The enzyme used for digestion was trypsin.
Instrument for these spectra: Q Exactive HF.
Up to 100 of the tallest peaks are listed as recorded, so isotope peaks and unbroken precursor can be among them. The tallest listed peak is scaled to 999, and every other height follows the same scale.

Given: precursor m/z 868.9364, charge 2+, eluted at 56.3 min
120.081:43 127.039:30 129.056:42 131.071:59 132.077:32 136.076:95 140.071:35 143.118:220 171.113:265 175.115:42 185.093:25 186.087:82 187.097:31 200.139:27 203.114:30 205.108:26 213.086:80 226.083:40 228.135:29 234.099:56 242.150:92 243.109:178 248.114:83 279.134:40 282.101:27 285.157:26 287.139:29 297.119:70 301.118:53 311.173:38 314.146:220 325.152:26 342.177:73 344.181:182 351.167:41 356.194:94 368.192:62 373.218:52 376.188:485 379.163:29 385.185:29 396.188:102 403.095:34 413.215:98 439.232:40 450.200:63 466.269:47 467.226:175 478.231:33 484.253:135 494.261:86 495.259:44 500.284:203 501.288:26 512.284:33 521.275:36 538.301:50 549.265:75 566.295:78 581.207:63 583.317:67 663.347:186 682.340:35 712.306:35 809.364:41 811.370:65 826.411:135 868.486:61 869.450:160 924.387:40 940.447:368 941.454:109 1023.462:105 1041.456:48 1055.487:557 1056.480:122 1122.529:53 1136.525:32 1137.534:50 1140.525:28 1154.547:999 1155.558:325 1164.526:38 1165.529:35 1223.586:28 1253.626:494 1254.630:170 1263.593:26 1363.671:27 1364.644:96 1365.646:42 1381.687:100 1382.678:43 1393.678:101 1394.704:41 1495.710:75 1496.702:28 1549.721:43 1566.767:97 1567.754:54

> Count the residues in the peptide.
Its length is 15 residues.

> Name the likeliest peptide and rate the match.
AVANQVVDNYYRPDL, 99%

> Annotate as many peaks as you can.
ion	m/z
imm. Y	136.076
a(2)	143.118
b(2)	171.113
int. PD-CO	185.093
int. AN	186.087
int. QV-CO	200.139
int. PD	213.086
int. QV	228.135
b(3)	242.150
int. NQ	243.109
int. VAN	285.157
int. ANQ	314.146
int. NQV	342.177
y(3)	344.181
b(4)	356.194
int. VANQ	413.215
b(5)-NH3	467.226
b(5)	484.253
y(4)	500.284
y(4) isotope	501.288
b(6)-NH3	566.295
b(6)	583.317
y(5)	663.347
y(11)-H2O^2+	682.340
y(6)	826.411
y(7)	940.447
y(7) isotope	941.454
y(8)	1055.487
y(9)-H2O	1136.525
y(9)-NH3	1137.534
y(9)	1154.547
y(9) isotope	1155.558
y(10)	1253.626
y(10) isotope	1254.630
y(11)-H2O	1363.671
y(11)-NH3	1364.644
y(11)-NH3 isotope	1365.646
y(11)	1381.687
b(12)	1393.678
y(12)	1495.710
y(12) isotope	1496.702
y(13)-NH3	1549.721
y(13)	1566.767

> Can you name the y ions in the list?
y3, y4, y5, y6, y7, y8, y9, y10, y11, y12 and y13.

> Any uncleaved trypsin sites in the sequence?
Count: 0.